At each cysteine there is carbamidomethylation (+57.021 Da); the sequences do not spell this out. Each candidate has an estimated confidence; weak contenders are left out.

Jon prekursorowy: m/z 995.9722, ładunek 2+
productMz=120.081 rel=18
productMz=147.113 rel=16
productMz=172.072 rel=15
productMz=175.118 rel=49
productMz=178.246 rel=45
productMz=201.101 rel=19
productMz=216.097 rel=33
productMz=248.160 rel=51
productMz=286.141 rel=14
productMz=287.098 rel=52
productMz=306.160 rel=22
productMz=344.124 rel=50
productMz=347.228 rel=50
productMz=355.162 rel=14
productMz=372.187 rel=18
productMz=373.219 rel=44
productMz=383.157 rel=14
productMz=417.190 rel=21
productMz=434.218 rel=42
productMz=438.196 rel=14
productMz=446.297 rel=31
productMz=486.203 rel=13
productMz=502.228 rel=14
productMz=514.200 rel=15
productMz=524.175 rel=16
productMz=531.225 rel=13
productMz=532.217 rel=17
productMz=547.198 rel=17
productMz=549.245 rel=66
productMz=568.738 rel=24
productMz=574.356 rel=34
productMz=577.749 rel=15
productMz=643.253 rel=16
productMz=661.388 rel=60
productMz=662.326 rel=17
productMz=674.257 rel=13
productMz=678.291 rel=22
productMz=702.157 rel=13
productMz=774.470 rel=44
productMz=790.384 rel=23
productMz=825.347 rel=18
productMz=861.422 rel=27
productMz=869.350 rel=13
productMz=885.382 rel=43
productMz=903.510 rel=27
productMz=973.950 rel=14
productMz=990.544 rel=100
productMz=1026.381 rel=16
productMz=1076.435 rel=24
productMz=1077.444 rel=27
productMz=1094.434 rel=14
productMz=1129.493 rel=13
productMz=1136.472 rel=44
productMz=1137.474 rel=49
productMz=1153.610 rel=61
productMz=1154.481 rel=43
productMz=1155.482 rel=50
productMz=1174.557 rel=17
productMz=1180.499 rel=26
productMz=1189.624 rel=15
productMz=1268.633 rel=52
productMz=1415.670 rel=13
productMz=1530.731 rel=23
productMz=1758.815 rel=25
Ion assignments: y1+ (147.11), y2+ (248.16), y3+ (347.23), y4+ (446.30), y6+ (574.36), y7+ (661.39), y8+ (774.47), y9+ (903.51), y10+ (990.54), y11+ (1153.61), int. SGA (216.10), imm F (120.08)
Candidate peptides:
- SNM(ox)FDLNYSELSGAVVTK: almost certain, 99%
Formula: C86H135N21O31S
Theoretical neutral mass: 1989.9354 Da
Mass error: -2.8 ppm
Explained intensity: 29%
Bonds covered: 10 of 17
Protein: SusC/RagA family protein (CTM62_06675, A0A2D3L772)
Protein positions: 600-617
Precursor neutral mass: 1989.930 Da
Order taken from the database: S1-N7, G13-A14

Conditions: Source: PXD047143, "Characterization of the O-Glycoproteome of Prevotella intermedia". The sample comes from Prevotella intermedia ATCC 25611 = DSM 20706. The sample: strain: ATCC 25611. Protease for the digest: trypsin. The instrument used was Orbitrap Fusion Lumos.